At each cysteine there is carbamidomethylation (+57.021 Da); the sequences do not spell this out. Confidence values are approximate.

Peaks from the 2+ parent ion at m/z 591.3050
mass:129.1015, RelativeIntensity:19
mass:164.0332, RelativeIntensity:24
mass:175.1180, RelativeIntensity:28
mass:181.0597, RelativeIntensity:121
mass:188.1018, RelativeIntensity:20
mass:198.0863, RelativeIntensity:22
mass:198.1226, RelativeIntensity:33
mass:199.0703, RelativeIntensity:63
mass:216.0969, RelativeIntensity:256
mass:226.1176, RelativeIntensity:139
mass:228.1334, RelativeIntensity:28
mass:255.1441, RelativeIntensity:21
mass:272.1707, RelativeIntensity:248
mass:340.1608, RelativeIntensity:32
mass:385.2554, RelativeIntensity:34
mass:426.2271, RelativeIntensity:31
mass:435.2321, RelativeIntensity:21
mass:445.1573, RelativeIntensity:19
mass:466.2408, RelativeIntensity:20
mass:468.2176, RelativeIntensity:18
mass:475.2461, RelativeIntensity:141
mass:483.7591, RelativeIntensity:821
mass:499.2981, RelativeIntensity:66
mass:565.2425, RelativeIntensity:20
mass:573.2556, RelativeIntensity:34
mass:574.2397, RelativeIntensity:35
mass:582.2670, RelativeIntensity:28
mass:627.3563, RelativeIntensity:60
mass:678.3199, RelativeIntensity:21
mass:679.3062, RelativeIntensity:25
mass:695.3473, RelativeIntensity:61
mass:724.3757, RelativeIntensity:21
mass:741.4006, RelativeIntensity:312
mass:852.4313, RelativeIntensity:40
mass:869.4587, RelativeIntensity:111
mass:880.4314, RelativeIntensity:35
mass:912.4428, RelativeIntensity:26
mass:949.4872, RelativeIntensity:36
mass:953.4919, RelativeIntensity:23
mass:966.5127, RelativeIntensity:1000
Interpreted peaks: y1 (175.1180), y2 (272.1707), y3 (385.2554), y4 (499.2981), y5 (627.3563), y6 (741.4006), y7 (869.4587), y7²⁺ (435.2321), y8 (966.5127), y8²⁺ (483.7591), b2 (216.0969), y2-NH3 (255.1441), y6-NH3 (724.3757), y7-NH3 (852.4313), y8-NH3 (949.4872), y8-NH3²⁺ (475.2461), b2-H2O (198.0863), b2-NH3 (199.0703), a2 (188.1018), internal QP-CO (198.1226), internal QP (226.1176), internal NI (228.1334), internal PQN (340.1608), internal QPQN (468.2176), internal PQNQNI (695.3473)
Best match: SQPQNQNIPR
Confidence: firm, 99%
Also possible: none found
Modified residues: none; Explained intensity: 88%; Bond coverage: 8 of 9; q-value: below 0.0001; Neutral mass: 1180.595 Da; Order not fixed by the main ion series: S1-Q2

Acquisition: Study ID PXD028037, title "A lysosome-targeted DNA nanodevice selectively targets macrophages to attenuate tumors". Sample source (organism): Mus musculus. Protease for the digest: trypsin. The measurements used Orbitrap Fusion Lumos as the mass spectrometer and HCD for fragmentation.